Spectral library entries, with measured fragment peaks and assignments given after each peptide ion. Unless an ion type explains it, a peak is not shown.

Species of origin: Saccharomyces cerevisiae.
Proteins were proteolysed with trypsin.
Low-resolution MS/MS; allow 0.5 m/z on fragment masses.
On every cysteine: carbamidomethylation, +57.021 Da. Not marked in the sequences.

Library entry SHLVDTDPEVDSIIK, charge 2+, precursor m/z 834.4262
	225.14(503) "b2"
	338.22(999) "b3"
	437.29(207) "b4"
	460.35(267) "y4"
	552.31(312) "b5"
	604.81(66) "b11^2"
	635.35(104) "b6-H2O"
	648.33(98) "b12^2"
	653.37(72) "b6"
	768.39(658) "b7"
	769.36(68) "b7 13C"
	825.46(123) "prec-H2O^2"
	900.54(261) "y8"
	901.55(128) "y8 13C"
	1231.66(91) "y11"
	1330.72(66) "y12"
ID confidence: confident

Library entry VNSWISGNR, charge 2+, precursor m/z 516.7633
	283.18(141) "b3-H2O"
	301.19(120) "b3"
	346.22(139) "y3"
	416.22(85) "y4-NH3"
	433.26(764) "y4"
	434.26(174) "y4 13C"
	458.27(101) "y8-H2O^2"
	459.27(114) "a4"
	470.24(84) "b4-NH3"
	507.80(111) "prec-H2O^2"
	546.34(999) "y5"
	547.34(362) "y5 13C"
	732.41(438) "y6"
	733.42(219) "y6 13C"
	819.44(554) "y7"
	933.50(101) "y8"
	934.50(54) "y8 13C"
ID confidence: confident

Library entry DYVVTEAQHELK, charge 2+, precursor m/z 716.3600
	251.14(579) "a2"
	260.24(337) "y2"
	279.14(475) "b2"
	378.20(999) "b3"
	389.28(414) "y3"
	478.29(591) "y8^2"
	526.33(199) "y4"
	561.29(215) "b5-NH3"
	577.35(409) "y10^2"
	725.44(364) "y6"
	726.44(193) "y6 13C"
	854.48(287) "y7"
	955.51(850) "y8"
	1054.59(298) "y9"
ID confidence: confident

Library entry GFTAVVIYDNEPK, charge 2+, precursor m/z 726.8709
	244.21(271) "y2"
	288.17(439) "b3-H2O"
	306.19(402) "b3"
	359.21(642) "b4-H2O"
	377.22(541) "b4"
	448.29(252) "a5"
	458.28(310) "b5-H2O"
	459.28(89) "b5-H2O 13C"
	476.29(590) "b5"
	477.29(230) "b5 13C"
	487.29(261) "y4"
	547.36(126) "a6"
	557.35(172) "b6-H2O"
	575.36(398) "b6"
	602.32(308) "y5"
	603.32(91) "y5 13C"
	717.91(97) "prec-H2O^2"
	765.38(879) "y6"
	766.38(512) "y6 13C"
	878.46(999) "y7"
	879.47(401) "y7 13C"
	977.54(967) "y8"
	978.54(568) "y8 13C"
	1076.61(273) "y9"
	1077.61(128) "y9 13C"
ID confidence: confident

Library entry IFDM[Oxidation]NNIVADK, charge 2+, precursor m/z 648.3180
	233.21(158) "a2"
	261.20(284) "b2"
	262.18(364) "y2"
	333.22(291) "y3"
	376.23(154) "b3"
	432.29(503) "y4"
	518.28(512) "y9^2"
	591.82(999) "y10^2"
	637.30(102) "b5"
	659.41(422) "y6"
	660.42(119) "y6 13C"
	734.32(93) "b6-NH3"
	751.35(177) "b6"
	773.45(291) "y7"
	864.43(144) "b7"
	920.48(117) "y8"
	1035.52(475) "y9"
	1036.53(208) "y9 13C"
	1182.59(179) "y10"
ID confidence: confident

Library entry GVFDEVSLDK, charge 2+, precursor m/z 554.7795
	245.12(54) "y2-NH3"
	262.18(166) "y2"
	462.30(406) "y4"
	463.30(83) "y4 13C"
	476.78(309) "y8^2"
	544.30(64) "y5-NH3"
	545.81(106) "prec-H2O^2"
	561.36(266) "y5"
	562.37(129) "y5 13C"
	672.39(187) "y6-H2O"
	690.41(504) "y6"
	691.41(158) "y6 13C"
	805.43(999) "y7"
	806.43(347) "y7 13C"
	952.50(886) "y8"
	953.50(381) "y8 13C"
ID confidence: confident